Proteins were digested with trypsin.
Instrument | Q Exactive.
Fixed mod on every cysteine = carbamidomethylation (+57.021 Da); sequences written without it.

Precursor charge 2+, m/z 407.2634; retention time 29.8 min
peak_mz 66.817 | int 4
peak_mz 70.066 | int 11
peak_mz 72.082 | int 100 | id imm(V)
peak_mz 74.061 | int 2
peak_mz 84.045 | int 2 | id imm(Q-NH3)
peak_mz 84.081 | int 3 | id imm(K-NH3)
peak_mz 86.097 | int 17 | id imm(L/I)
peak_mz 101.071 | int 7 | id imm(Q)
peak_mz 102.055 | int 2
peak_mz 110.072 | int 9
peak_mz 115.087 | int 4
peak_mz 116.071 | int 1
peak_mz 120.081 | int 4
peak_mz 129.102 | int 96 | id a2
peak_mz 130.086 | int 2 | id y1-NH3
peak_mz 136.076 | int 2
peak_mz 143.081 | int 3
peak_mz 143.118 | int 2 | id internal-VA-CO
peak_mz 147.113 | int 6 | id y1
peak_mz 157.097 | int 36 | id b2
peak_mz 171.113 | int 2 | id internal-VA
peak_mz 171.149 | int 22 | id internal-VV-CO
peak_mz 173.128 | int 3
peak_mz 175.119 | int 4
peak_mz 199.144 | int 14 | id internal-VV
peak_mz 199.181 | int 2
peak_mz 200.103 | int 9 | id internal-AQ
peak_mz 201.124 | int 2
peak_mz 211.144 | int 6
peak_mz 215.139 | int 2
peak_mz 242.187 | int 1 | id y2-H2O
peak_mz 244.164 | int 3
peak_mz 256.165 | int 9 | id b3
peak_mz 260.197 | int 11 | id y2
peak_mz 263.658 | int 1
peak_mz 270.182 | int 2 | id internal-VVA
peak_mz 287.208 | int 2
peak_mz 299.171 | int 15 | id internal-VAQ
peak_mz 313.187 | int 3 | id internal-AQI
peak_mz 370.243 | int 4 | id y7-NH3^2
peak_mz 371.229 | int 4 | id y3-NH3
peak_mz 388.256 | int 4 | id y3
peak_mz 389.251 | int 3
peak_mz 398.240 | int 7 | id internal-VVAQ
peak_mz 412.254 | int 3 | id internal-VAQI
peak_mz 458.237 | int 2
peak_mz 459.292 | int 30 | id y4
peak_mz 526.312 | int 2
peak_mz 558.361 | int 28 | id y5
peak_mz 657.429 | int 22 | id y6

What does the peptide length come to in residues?
The peptide is 8 residues long.

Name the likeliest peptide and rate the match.
#1 GVVVAQIK (99%)

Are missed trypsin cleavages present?
Count: 0.

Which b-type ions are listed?
b2 and b3.

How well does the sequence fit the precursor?
Calc. m/z 407.2633, error +0.3 ppm.